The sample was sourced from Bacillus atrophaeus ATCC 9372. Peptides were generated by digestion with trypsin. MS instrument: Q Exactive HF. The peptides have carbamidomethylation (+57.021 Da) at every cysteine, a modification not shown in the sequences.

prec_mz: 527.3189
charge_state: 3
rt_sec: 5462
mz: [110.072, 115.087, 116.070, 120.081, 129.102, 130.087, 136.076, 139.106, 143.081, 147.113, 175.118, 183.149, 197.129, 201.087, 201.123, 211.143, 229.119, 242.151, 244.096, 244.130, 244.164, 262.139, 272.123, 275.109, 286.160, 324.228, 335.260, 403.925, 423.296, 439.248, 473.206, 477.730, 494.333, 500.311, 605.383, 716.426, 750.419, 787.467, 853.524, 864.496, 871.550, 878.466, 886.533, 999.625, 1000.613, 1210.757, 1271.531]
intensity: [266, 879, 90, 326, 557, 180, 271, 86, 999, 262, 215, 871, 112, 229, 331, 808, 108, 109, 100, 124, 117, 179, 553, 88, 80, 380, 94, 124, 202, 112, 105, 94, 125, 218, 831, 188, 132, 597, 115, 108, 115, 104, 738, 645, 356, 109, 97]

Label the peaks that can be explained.
147.113	y1 +K
262.139	y2 +D
716.426	y6
787.467	y7 +A
886.533	y8 +V
999.625	y9 +I
500.311	y9^2
605.383	y11^2 +PI
143.081	b2 +AA
272.123	b3 +E
129.102	y1-H2O
130.087	y1-NH3
115.087	a2
244.130	a3
183.149	int. PI-CO
197.129	int. VP
201.087	int. AE
201.123	int. EV-CO
211.143	int. PI
229.119	int. EV
324.228	int. PII
423.296	int. VPII
494.333	int. PIIVA

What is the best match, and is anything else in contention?
AAEVPIIVAVNKIDK
Confidence: very high, 99%

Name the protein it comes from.
Translation initiation factor IF-2 (infB, A0ABM5LWF1), residues 320 to 334.

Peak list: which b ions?
b2 and b3.